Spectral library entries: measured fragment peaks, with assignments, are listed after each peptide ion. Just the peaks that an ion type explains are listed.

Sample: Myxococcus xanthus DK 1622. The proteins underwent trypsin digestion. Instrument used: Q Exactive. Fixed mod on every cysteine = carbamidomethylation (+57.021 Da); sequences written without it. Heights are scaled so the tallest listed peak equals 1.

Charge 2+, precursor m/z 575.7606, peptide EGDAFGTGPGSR
	84.045 [0.154] (imm E-H2O)
	88.040 [0.087] (imm D)
	102.055 [0.073] (a1)
	112.087 [0.164] (imm R-NH3)
	120.081 [0.249] (imm F)
	129.112 [0.051] (imm R)
	158.092 [0.333] (y1-NH3)
	159.077 [0.061] (a2)
	169.061 [0.044] (b2-H2O)
	175.119 [0.752] (y1)
	187.071 [0.073] (b2)
	284.088 [0.272] (b3-H2O)
	302.098 [0.057] (b3)
	355.123 [0.151] (b4-H2O)
	473.245 [0.136] (y5)
	631.316 [0.506] (y7)
	778.381 [0.251] (y8)
	849.436 [0.467] (y9)
	964.463 [0.212] (y10)
	1021.490 [1.000] (y11)
Certainty: near certain

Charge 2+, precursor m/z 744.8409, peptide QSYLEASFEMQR
	120.081 [0.219] (imm F)
	136.076 [0.906] (imm Y)
	175.119 [0.498] (y1)
	188.103 [0.154] (a2)
	198.087 [0.407] (b2-H2O)
	199.072 [0.072] (b2-NH3)
	201.087 [0.081] (EA internal)
	215.139 [0.082] (LE-CO internal)
	216.098 [0.354] (b2)
	243.135 [0.229] (LE internal)
	361.149 [0.385] (b3-H2O)
	362.134 [0.084] (b3-NH3)
	379.163 [0.320] (b3)
	434.218 [0.213] (y3)
	474.235 [0.073] (b4-H2O)
	475.219 [0.081] (b4-NH3)
	563.259 [0.156] (y4)
	603.273 [0.075] (b5-H2O)
	710.329 [0.192] (y5)
	797.362 [0.656] (y6)
	868.397 [0.954] (y7)
	997.439 [1.000] (y8)
	1110.522 [0.513] (y9)
	1273.588 [0.355] (y10)
	1360.615 [0.126] (y11)
Certainty: near certain